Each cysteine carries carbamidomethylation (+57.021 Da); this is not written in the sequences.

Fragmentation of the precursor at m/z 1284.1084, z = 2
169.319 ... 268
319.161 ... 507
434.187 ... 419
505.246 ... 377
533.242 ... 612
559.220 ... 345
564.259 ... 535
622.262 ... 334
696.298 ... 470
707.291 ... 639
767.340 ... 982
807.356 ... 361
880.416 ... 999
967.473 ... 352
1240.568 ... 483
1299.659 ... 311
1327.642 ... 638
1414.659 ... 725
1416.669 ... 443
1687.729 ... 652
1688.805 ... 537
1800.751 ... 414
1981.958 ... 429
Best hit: AHD[Dehydrated]GGIYAISWSPDSTHLLSASGDK
How sure: 0.35
Could also be: another sequence or form, 0.65
Observed mass: 2566.202 Da
Assignments:
169.319 ... 268 ?
319.161 ... 507 y(3)
434.187 ... 419 ?
505.246 ... 377 a(6)
533.242 ... 612 b(6)
559.220 ... 345 ?
564.259 ... 535 y(6)
622.262 ... 334 ?
696.298 ... 470 b(7)
707.291 ... 639 ?
767.340 ... 982 b(8)
807.356 ... 361 ?
880.416 ... 999 b(9)
967.473 ... 352 b(10)
1240.568 ... 483 b(12)
1299.659 ... 311 ?
1327.642 ... 638 y(13)
1414.659 ... 725 y(14)
1416.669 ... 443 ?
1687.729 ... 652 ?
1688.805 ... 537 ?
1800.751 ... 414 ?
1981.958 ... 429 ?

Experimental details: Species of origin: Homo sapiens. Conditions of this sample: material: retinal pigment epithelium, organelle-enriched fraction; clinical group: early AMD (Minnesota Grading System stage 2). Digested with trypsin. Acquired on Orbitrap Fusion Lumos.